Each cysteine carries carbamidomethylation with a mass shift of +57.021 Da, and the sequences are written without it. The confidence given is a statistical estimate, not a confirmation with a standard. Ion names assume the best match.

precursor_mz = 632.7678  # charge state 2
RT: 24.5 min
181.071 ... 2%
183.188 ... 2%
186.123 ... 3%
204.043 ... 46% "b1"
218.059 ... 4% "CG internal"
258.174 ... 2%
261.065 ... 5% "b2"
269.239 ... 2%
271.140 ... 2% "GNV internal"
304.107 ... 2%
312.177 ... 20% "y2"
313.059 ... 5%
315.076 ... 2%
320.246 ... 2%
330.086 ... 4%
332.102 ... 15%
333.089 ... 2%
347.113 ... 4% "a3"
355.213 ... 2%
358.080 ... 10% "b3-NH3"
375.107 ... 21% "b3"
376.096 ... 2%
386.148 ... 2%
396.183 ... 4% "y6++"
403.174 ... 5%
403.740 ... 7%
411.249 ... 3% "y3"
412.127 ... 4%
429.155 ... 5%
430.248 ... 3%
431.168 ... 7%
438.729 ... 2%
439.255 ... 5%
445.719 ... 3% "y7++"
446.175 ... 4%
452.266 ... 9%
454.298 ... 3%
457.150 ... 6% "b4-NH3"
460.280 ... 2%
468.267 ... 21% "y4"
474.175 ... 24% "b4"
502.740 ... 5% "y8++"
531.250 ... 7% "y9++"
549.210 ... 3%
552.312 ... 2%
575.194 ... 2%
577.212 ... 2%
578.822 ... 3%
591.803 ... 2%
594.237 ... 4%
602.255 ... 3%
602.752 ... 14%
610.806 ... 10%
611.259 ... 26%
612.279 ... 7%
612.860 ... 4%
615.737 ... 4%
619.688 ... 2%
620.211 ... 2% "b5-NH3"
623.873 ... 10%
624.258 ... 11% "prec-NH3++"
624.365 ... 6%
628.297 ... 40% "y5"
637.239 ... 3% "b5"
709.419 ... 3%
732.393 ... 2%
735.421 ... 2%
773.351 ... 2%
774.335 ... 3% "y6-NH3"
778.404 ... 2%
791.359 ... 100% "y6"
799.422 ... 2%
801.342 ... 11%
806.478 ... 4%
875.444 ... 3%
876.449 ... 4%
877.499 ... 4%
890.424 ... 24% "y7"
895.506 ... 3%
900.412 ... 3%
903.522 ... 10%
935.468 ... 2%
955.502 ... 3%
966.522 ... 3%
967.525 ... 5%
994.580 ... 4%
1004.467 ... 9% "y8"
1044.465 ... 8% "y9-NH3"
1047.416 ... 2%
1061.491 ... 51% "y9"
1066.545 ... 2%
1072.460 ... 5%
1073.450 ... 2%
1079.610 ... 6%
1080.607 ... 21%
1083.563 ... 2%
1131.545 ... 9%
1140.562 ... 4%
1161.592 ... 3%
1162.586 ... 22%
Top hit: [Carbamyl]-CGNVYCGVHR - 99%
Modifications: carbamylation on the N-terminus
Bond coverage: 8 of 9
From protein: AN1-type zinc finger protein 6 (ZFAND6, Q6FIF0)
Protein positions: 165-174
Measured neutral mass: 1263.521 Da

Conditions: Species of origin: Homo sapiens. BT-474 cell lysates digested; full proteome fractionated by hydrophilic strong anion exchange (24 fractions) and phosphopeptides enriched and fractionated (4 fractions); LC-MS/MS on a Q Exactive. Conditions of this sample: strain: BT-474; material: cultured breast cancer cells; extract: full proteome, hydrophilic strong anion exchange fractionation; fraction: 2. Peptides were produced with trypsin as the protease. Fragmentation mode: HCD.